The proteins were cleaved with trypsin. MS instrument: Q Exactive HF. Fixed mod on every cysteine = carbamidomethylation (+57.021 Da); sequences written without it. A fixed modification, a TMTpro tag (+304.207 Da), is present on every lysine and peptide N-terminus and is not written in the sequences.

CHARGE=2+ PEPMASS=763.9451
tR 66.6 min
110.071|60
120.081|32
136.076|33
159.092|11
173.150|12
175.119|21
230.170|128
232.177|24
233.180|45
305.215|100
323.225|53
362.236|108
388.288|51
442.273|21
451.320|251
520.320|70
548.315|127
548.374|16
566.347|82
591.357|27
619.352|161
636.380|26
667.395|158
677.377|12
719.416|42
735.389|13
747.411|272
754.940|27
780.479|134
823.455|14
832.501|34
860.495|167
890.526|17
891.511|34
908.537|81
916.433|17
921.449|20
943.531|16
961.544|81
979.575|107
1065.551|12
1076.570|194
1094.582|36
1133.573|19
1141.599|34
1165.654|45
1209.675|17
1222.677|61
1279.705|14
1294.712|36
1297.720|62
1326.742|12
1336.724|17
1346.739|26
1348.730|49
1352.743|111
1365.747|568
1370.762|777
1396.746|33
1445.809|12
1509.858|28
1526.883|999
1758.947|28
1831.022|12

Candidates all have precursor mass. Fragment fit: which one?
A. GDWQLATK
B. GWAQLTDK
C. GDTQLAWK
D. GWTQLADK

Answer B: GWAQLTDK.

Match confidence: near certain
Fragment annotation:
ion	m/z
y(1) +K	451.320
y(2) +D	566.347
y(3) +T	667.395
y(4) +L	780.479
y(5) +Q	908.537
y(6) +A	979.575
y(7) +W	1165.654
b(1) +G	362.236
b(2) +W	548.315
b(3) +A	619.352
b(4) +Q	747.411
b(5) +L	860.495
b(6) +T	961.544
b(7) +D	1076.570
y(5)-H2O	890.526
y(5)-NH3	891.511
b(6)-H2O	943.531
a(2)	520.320
a(3)	591.357
a(4)	719.416
a(5)	832.501
parent-H2O++	754.940
parent	1526.883
imm W	159.092
whole tag	305.215